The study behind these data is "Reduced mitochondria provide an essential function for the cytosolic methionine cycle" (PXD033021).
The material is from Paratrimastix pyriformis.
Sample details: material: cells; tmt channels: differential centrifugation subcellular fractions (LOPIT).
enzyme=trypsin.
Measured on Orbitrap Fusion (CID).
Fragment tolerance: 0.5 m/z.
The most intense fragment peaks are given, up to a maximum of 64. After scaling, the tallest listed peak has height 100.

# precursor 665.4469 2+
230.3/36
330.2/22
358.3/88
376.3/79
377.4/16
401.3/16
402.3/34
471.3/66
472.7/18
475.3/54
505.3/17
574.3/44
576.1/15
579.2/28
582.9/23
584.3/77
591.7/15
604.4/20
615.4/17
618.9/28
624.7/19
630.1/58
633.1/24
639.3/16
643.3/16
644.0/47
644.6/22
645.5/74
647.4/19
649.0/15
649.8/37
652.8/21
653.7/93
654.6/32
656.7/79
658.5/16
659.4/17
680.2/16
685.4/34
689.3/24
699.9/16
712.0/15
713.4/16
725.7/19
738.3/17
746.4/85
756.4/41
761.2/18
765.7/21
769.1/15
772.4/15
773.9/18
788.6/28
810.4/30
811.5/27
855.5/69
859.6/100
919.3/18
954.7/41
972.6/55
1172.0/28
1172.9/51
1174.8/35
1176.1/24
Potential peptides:
1. [+229.1629]-QILTAVVK[+229.1629] 99%
Formula: C56[13C]8H114N12[15N]2O15
Calculated mass: 1328.8797 Da
Share of listed intensity explained: 47%
Backbone bonds with an ion: 7 of 7
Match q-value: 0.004
Protein: Adaptor protein complex 1/2 (AP-1/2) (PAPYR_2423, A0ABQ8UQC8)
Position in protein: 485-492
Termini: one end was not made by the enzyme
Residues the ladder does not order: none
Ions assigned:
859.6	y6
358.3	b1
746.4	y5
656.7	parent-H2O²⁺
376.3	y1
584.3	b3
645.5	y4
855.5	b6
471.3	b2
972.6	y7
475.3	y2
574.3	y3
954.7	b7
756.4	b5
685.4	b4
330.2	a1
738.3	b5-H2O
377.4	y1 13C